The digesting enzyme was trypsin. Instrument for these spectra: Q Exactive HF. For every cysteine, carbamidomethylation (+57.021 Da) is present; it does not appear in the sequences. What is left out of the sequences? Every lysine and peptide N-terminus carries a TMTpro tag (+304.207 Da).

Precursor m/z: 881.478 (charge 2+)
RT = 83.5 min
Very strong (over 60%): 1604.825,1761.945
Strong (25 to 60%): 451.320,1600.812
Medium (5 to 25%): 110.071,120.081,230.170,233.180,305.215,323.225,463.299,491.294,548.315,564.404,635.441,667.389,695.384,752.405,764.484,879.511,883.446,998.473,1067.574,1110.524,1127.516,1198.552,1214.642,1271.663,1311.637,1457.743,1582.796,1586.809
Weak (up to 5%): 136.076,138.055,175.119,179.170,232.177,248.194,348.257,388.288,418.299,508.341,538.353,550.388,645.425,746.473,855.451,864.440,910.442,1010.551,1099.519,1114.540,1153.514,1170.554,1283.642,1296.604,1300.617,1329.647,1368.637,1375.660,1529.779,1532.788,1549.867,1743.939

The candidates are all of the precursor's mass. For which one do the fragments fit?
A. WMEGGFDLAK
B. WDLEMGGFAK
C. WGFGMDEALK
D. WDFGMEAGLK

Choice C, WGFGMDEALK.

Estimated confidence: 99%
Fragment matches: imm(F) 120.081, cleaved tag 305.215, y1 451.320, a1 463.299, b1 491.294, b2 548.315, y2 564.404, y3 635.441, a3 667.389, b3 695.384, y4-H2O 746.473, b4 752.405, y4 764.484, a5 855.451, y5 879.511, b5 883.446, b6 998.473, y6 1010.551, y7 1067.574, a7 1099.519, b7 1127.516, a8 1170.554, b8 1198.552, y8 1214.642, y9 1271.663, a9 1283.642, b9 1311.637, precursor 1761.945